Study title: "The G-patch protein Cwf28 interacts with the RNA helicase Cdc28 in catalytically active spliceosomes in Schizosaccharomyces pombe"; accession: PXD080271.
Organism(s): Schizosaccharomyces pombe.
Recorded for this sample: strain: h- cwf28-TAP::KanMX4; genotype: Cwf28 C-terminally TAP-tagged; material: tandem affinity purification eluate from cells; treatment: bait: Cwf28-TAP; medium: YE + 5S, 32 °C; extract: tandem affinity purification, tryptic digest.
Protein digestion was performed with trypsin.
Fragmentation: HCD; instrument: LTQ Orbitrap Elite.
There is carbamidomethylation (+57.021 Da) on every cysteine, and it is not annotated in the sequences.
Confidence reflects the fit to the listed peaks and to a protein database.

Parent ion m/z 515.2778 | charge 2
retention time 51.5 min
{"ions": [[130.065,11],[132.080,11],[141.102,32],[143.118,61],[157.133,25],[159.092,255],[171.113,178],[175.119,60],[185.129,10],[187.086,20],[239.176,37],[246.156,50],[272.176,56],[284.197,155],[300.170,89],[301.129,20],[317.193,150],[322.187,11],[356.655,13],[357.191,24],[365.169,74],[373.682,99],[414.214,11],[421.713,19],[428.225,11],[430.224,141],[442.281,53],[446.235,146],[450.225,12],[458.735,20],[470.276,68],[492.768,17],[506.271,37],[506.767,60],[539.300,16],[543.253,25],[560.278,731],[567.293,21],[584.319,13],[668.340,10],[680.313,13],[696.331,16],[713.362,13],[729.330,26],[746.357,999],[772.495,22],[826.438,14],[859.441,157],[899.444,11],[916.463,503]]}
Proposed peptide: LGLWNEAAR - 0.99
PTMs: none
Elemental formula: C46H72N14O13
Calculated mass: 1028.5403 Da
Mass error: +0.7 ppm
Bond coverage: 8 of 8
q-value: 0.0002
Protein: Pre-mRNA-splicing factor cwf3 (cwf3, Q9P7R9)
Position in protein: 188-196
Species: Schizosaccharomyces pombe
Peak assignments: [(175.12, "y1"), (246.16, "y2"), (317.19, "y3"), (446.24, "y4"), (560.28, "y5"), (746.36, "y6"), (373.68, "y6(2+)"), (859.44, "y7"), (430.22, "y7(2+)"), (916.46, "y8"), (458.74, "y8(2+)"), (171.11, "b2"), (284.20, "b3"), (470.28, "b4"), (584.32, "b5"), (713.36, "b6"), (300.17, "y3-17"), (428.23, "y4-18"), (543.25, "y5-17"), (729.33, "y6-17"), (365.17, "y6-17(2+)"), (421.71, "y7-17(2+)"), (899.44, "y8-17"), (450.23, "y8-17(2+)"), (567.29, "b5-17"), (696.33, "b6-17"), (143.12, "a2"), (442.28, "a4"), (506.27, "precursor-18(2+)"), (506.77, "precursor-17(2+)"), (301.13, "internal WN"), (357.19, "internal GLW"), (414.21, "internal LWN"), (159.09, "Imm-W")]